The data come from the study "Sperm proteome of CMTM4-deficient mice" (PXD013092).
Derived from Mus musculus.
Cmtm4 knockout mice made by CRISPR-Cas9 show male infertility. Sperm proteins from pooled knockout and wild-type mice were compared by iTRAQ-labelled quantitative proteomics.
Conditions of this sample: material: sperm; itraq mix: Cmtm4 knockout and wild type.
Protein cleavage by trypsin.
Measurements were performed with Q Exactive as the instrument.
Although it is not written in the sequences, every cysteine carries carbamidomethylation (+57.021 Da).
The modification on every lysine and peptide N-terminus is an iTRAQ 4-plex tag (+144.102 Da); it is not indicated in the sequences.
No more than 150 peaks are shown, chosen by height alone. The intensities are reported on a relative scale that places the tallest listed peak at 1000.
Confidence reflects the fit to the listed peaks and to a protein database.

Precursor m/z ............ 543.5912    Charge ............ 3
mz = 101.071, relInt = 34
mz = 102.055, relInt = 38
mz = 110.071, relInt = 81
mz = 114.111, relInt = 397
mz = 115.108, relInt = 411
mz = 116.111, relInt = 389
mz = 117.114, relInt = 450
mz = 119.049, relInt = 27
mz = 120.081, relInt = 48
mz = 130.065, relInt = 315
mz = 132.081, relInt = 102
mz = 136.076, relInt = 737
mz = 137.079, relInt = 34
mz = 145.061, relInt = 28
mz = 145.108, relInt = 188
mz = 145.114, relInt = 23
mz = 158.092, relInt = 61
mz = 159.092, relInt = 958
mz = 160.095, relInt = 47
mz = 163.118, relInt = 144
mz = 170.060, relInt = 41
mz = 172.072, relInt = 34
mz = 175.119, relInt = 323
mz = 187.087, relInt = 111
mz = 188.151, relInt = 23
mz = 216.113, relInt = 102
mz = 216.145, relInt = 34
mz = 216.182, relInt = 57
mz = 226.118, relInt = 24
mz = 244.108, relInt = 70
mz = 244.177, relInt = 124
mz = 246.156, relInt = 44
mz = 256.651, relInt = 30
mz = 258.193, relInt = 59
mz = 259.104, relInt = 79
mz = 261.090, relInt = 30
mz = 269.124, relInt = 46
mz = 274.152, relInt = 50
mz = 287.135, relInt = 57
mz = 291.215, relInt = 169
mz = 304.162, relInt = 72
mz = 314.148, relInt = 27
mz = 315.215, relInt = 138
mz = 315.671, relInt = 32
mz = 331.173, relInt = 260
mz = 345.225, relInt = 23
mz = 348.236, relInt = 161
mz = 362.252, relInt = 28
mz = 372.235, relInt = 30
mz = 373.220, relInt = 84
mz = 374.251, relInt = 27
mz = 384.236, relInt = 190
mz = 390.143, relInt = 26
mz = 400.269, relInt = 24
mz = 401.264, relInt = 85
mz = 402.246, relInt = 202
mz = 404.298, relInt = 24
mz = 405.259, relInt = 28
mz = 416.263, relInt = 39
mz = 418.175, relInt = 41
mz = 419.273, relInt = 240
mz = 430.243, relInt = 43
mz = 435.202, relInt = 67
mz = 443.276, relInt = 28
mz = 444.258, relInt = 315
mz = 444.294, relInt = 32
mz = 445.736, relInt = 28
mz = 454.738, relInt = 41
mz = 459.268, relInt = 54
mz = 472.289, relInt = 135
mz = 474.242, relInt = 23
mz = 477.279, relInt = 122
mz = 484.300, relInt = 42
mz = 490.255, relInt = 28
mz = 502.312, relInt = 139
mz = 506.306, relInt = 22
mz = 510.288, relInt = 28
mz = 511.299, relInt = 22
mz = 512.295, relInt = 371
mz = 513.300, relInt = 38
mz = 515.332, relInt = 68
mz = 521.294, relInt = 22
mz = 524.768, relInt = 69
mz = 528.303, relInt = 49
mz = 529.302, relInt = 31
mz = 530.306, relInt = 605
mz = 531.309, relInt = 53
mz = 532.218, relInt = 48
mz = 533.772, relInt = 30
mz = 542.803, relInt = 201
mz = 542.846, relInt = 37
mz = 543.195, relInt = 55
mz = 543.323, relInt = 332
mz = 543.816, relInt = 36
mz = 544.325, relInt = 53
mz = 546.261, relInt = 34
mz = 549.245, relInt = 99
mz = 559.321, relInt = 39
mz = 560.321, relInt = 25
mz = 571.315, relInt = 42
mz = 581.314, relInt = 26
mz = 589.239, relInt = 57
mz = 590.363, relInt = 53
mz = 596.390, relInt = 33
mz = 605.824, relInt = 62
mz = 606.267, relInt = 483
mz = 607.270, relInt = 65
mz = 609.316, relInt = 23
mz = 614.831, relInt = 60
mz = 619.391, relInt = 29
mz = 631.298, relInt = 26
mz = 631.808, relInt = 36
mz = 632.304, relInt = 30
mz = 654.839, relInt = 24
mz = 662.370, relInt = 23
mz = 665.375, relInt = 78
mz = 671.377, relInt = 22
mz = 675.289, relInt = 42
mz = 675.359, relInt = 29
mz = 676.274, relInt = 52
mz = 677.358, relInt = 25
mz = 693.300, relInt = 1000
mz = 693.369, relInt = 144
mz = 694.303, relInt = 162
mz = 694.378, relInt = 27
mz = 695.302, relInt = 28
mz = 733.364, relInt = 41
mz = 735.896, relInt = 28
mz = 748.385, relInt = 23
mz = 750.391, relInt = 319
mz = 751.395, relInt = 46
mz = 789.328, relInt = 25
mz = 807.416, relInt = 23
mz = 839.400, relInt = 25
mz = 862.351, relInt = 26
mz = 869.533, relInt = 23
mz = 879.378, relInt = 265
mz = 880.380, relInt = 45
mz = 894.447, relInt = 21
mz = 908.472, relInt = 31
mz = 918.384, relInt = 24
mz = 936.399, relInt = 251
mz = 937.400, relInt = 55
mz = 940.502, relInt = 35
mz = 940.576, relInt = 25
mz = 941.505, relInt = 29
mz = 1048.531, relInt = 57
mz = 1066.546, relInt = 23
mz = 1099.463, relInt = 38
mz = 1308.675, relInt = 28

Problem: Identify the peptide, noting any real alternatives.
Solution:
#1 VASQYGWSGNMER	99%

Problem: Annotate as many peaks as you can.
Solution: y1 +R 175.119, y2 +E 304.162, y3 +M 435.202, y4 +N 549.245, y5 +G 606.267, y6 +S 693.300, y7 +W 879.378, y8 +G 936.399, y9 +Y 1099.463, b1 +V 244.177, b2 +A 315.215, b3 +S 402.246, b4 +Q 530.306, b5 +Y 693.369, b6 +G 750.391, y1-NH3 158.092, y2-NH3 287.135, y3-NH3 418.175, y4-NH3 532.218, y5-NH3 589.239, y6-H2O 675.289, y6-NH3 676.274, y7-NH3 862.351, y8-H2O 918.384, b3-H2O 384.236, b4-H2O 512.295, b5-H2O 675.359, b6-NH3 733.364, a1 216.182, a3 374.251, a4 502.312, a5 665.375, int(SG) 145.061, int(GN) 172.072, int(GW-CO) 216.113, int(GW) 244.108, int(SGN) 259.104, int(ME) 261.090, int(SGNM) 390.143, Imm-Q 101.071, Imm-E 102.055, Imm-Y 136.076, Imm-W 159.092, intact tag 145.108, reporter ion 114.111, reporter ion 115.108, reporter ion 116.111, reporter ion 117.114, Imm-Y isotope 137.079, Imm-W isotope 160.095, b4-H2O isotope 513.300, b4 isotope 531.309, y5 isotope 607.270, y6 isotope 694.303, b5 isotope 694.378, y6 2nd isotope 695.302, b6 isotope 751.395, y7 isotope 880.380, y8 isotope 937.400

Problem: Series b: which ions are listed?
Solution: b1, b2, b3, b4, b5 and b6.

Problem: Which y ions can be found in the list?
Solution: y1, y2, y3, y4, y5, y6, y7, y8 and y9.

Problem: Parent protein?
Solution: Endoplasmin (Hsp90b1, P08113), residues 648 to 660.